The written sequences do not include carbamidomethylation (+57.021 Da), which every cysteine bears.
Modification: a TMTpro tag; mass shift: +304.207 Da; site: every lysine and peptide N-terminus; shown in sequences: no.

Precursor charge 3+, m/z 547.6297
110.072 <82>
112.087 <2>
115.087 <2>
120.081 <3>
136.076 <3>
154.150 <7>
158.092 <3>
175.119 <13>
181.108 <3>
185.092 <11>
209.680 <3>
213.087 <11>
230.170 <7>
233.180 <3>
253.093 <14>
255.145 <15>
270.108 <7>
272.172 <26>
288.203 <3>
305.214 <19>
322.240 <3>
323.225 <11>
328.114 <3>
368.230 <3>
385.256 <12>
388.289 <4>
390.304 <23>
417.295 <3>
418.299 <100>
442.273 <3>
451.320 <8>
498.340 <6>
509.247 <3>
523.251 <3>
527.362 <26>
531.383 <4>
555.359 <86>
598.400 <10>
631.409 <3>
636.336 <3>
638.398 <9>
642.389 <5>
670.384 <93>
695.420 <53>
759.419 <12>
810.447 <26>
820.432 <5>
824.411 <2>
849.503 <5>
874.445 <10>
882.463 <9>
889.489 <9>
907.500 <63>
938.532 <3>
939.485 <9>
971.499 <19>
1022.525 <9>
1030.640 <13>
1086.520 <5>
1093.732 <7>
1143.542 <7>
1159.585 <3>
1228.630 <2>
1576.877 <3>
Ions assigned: [(175.119, "y1"), (272.172, "y2"), (385.256, "y3"), (498.340, "y4"), (759.419, "y7"), (874.445, "y8"), (971.499, "y9"), (418.299, "b1"), (555.359, "b2"), (670.384, "b3"), (882.463, "b5"), (939.485, "b6"), (1086.520, "b7"), (1143.542, "b8"), (158.092, "y1-NH3"), (255.145, "y2-NH3"), (368.230, "y3-NH3"), (638.398, "y6-CH4SO"), (695.420, "y7-CH4SO"), (810.447, "y8-CH4SO"), (907.500, "y9-CH4SO"), (1022.525, "y10-CH4SO"), (1159.585, "y11-CH4SO"), (390.304, "a1"), (527.362, "a2"), (642.389, "a3"), (185.092, "int. DP-CO"), (213.087, "int. DP"), (253.093, "int. HD"), (270.108, "int. PDG"), (328.114, "int. DPD"), (110.072, "imm. H"), (112.087, "imm. R-NH3"), (305.214, "tag ion")]
Rank 1: LHDPDGM(+15.99)GIIPR - 0.99
Modifications: oxidation on M7
Calculated mass: 1639.8677 Da
Error: -0.2 ppm
From protein: Kinesin-like protein (KIF5B, A0A9F2R9D9)
Residues: 99-110
Species: Python bivittatus

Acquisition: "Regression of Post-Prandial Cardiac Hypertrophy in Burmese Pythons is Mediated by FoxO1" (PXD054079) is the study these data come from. The specimen is from Python bivittatus. Sample conditions: material: heart ventricle tissue; mixed: pooled feeding timepoints (TMT multiplex). Proteolysis was carried out with trypsin. Instrument: Q Exactive HF-X. Peaks come from MaxQuant's processed lists, in which most multiply charged fragments are given as 1+.